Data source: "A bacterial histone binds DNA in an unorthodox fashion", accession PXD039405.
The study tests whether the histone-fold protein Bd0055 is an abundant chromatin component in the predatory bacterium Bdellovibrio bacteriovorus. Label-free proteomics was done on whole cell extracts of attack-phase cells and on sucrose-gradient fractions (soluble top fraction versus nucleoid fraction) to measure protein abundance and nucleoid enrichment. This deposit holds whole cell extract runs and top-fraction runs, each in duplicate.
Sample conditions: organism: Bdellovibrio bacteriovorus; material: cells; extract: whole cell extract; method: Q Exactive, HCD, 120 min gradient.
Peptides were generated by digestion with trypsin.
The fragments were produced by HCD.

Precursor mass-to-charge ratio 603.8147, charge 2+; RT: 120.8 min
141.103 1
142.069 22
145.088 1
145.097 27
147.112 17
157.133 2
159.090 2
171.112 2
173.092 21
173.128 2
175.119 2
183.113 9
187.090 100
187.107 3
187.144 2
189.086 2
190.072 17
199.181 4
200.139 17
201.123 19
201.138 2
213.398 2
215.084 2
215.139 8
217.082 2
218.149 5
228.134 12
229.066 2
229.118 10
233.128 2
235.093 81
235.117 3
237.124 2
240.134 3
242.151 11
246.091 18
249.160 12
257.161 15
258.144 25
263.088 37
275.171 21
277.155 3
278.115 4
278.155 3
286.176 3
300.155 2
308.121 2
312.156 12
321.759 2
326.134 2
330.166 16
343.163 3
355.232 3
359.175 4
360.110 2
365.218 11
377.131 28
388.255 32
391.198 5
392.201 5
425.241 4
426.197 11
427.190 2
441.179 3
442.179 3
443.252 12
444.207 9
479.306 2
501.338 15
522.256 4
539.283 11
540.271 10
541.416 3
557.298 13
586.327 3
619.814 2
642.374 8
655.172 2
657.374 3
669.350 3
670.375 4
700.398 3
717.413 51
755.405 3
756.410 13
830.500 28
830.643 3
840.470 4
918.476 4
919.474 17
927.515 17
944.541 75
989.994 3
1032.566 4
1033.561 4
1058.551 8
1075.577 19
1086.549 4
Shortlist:
1. MMNLDTLLQK	almost certain
Mods: none
Elemental formula: C51H91N13O16S2
Calculated monoisotopic mass: 1205.6148 Da
Precursor mass error: +0.0 ppm
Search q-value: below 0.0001
Protein's organism: Bdellovibrio bacteriovorus
Observed mass: 1205.615 Da
Order not fixed by the main ion series: D5-T6
Peak identities: 147.11 is y1 | 187.14 is int. TL-CO | 189.09 is int. DT-CO | 200.14 is int. NL-CO | 201.12 is int. LD-CO | 215.14 is int. TL | 217.08 is int. DT | 228.13 is int. NL | 229.12 is int. LD | 235.09 is a2 | 242.15 is int. LQ | 246.09 is int. MN | 257.16 is y2-H2O | 258.14 is y2-NH3 | 263.09 is b2 | 275.17 is y2 | 312.16 is int. LDT-H2O | 330.17 is int. LDT | 343.16 is int. NLD | 355.23 is int. LLQ | 359.18 is int. MNL | 377.13 is b3 | 388.26 is y3 | 443.25 is int. LDTL | 444.21 is int. NLDT | 501.34 is y4 | 717.41 is y6 | 830.50 is y7 | 927.52 is y8-NH3 | 944.54 is y8 | 1058.55 is y9-NH3 | 1075.58 is y9